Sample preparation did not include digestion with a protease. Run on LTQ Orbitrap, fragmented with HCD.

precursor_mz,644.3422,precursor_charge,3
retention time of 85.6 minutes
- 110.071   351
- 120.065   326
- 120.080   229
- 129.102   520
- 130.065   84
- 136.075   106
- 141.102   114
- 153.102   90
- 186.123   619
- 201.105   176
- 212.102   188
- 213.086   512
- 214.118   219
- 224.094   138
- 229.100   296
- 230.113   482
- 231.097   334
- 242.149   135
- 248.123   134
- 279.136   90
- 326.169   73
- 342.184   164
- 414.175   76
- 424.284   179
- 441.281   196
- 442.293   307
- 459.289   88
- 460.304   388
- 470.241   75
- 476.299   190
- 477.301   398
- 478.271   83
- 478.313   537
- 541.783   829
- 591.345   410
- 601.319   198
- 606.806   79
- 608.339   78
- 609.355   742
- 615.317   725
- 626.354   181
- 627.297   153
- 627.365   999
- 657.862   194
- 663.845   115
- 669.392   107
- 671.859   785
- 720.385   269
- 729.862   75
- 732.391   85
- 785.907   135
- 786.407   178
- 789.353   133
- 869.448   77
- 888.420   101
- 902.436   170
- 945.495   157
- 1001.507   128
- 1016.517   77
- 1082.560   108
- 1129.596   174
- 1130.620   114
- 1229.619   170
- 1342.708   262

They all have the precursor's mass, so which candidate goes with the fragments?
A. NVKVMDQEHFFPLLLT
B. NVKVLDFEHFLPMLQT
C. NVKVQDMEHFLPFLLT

(B)

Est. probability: 99%
What each peak is: immonium H at 110.071; y1 at 120.065; immonium F at 120.080; a2 at 186.123; internal PM-28 at 201.105; b2 at 214.118; internal PM at 229.100; y2-18 at 230.113; y2-17 at 231.097; internal LQ at 242.149; y2 at 248.123; internal LPM at 342.184; internal FEH at 414.175; b4 at 441.281; internal PMLQ at 470.241; b9^2+ at 541.783; b10-17^2+ at 606.806; b10^2+ at 615.317; b6 at 669.392; b11^2+ at 671.859; b12^2+ at 720.385; b13^2+ at 785.907; b13^2+ 13C at 786.407; b8 at 945.495; b9 at 1082.560; b10 at 1229.619; b11 at 1342.708